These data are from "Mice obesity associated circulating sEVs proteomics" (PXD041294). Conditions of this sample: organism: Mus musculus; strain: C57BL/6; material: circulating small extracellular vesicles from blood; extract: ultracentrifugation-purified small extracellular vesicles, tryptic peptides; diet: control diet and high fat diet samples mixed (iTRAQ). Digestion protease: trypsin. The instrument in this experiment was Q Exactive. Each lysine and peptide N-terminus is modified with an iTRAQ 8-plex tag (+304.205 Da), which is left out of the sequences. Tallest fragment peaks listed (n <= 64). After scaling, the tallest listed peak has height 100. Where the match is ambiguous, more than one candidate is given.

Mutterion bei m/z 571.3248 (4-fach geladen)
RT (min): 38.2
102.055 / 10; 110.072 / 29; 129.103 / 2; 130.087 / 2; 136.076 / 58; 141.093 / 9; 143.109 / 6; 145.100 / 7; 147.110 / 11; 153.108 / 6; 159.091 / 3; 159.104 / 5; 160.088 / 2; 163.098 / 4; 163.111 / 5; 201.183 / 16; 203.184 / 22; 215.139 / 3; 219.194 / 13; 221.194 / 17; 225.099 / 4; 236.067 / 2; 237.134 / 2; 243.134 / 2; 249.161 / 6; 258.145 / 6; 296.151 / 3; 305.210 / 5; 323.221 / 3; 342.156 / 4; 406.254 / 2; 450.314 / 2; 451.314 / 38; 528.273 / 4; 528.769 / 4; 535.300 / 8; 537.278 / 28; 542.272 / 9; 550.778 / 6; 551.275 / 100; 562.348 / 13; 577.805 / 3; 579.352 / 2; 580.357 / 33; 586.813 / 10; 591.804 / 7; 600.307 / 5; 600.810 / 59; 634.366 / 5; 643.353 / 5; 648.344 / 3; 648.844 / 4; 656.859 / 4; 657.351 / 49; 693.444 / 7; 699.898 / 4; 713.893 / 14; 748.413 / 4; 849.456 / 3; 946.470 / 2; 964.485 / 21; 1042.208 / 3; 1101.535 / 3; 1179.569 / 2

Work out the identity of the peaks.
451.314 (y1); 580.357 (y2); 693.444 (y3); 406.254 (b1); 535.300 (b2); 634.366 (b3); 748.413 (b4); 849.456 (b5); 964.485 (b6); 1101.535 (b7); 551.275 (b7++); 600.810 (b8++); 657.351 (b9++); 713.893 (b10++); 562.348 (y2-H2O); 946.470 (b6-H2O); 542.272 (b7-H2O++); 591.804 (b8-H2O++); 648.344 (b9-H2O++); 648.844 (b9-NH3++); 215.139 (int IE-CO); 237.134 (int HV); 243.134 (int IE); 102.055 (imm(E)); 110.072 (imm(H)); 136.076 (imm(Y)); 305.210 (cleaved tag)

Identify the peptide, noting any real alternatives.
TEVNTN[Deamidated]HVLIYIEK
Estimated probability: 98%

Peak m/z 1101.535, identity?
The m/z 1101.535 peak is b7, meaning the first 7 residues (TEVNTNH), charge 1+.

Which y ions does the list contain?
y1, y2 and y3.

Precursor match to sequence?
The expected m/z is 571.3268, making the error -3.4 ppm.

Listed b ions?
b1, b2, b3, b4, b5, b6, b7, b8, b9 and b10.